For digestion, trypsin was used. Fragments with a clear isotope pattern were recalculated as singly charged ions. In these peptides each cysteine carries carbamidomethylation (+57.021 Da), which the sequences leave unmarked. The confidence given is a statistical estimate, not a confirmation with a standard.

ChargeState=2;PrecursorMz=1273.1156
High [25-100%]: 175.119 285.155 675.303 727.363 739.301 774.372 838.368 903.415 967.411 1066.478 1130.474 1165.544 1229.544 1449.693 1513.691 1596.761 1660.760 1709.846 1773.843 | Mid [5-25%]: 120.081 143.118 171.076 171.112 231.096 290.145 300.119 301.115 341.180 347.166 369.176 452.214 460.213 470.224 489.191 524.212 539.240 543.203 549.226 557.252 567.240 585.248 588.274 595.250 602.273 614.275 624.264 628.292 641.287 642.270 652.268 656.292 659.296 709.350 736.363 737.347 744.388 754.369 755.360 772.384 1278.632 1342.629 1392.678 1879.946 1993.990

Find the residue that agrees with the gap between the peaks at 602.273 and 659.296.
Between the peaks lies a gap of 57.023, matching glycine (G), for which the residue mass is 57.021.

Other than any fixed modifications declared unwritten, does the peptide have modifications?
Yes. To report: oxidation on M22.

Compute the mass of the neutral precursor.
2544.217 Da = 2 × (m/z − 1.00728).

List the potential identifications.
VASTENGIIFGNIVYEVSGASM(+15.99)DR (high, 99%)

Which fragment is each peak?
120.081	imm F
143.118	a2
171.112	b2
175.119	y1
231.096	int(TE)
285.155	int(NGI)
290.145	y2
301.115	int(ENG)
341.180	b4-H2O
460.213	y4-CH4SO
470.224	b5-H2O
524.212	y4
585.248	b6-NH3
588.274	y6-CH4SO
595.250	y5
602.273	b6
641.287	b7-H2O
642.270	b7-NH3
652.268	y6
659.296	b7
675.303	y7-CH4SO
739.301	y7
744.388	a8
754.369	b8-H2O
755.360	b8-NH3
772.384	b8
774.372	y8-CH4SO
838.368	y8
903.415	y9-CH4SO
967.411	y9
1066.478	y10-CH4SO
1130.474	y10
1165.544	y11-CH4SO
1229.544	y11
1278.632	y12-CH4SO
1342.629	y12
1392.678	y13-CH4SO
1449.693	y14-CH4SO
1513.691	y14
1596.761	y15-CH4SO
1660.760	y15
1709.846	y16-CH4SO
1773.843	y16
1879.946	y18-CH4SO
1993.990	y19-CH4SO

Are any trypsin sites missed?
Zero.

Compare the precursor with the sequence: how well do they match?
Calculated m/z 1273.1156 implies an error of 0.0 ppm.

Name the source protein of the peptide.
Coatomer subunit beta (LOC118263235, A0A9R0CVX8, Spodoptera frugiperda), residues 777 to 800; number of other genes with the same peptide: 3.